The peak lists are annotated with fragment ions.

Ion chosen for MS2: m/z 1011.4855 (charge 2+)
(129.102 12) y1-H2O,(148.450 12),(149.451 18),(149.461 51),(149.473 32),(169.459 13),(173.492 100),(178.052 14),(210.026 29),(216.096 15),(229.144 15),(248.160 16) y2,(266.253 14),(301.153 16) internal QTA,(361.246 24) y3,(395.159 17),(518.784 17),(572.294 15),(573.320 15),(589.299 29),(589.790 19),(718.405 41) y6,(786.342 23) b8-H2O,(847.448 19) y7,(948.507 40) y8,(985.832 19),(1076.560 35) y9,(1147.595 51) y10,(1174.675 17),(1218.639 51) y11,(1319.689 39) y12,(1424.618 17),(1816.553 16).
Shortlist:
  EEATGSQTAAQTETQQLTK (0.99)
Precursor mass error: +0.8 ppm | Matched intensity: 43% | Backbone bonds with an ion: 9 of 18 | From protein: FXYD domain-containing ion transport regulator 5 (Fxyd5, P97808) | Neutral mass: 2020.956 Da

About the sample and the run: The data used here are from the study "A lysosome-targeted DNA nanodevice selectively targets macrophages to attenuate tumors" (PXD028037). Material from Mus musculus was analysed. Enzymatic digestion was performed using trypsin. Note that the data were acquired on Orbitrap Fusion Lumos with HCD fragmentation.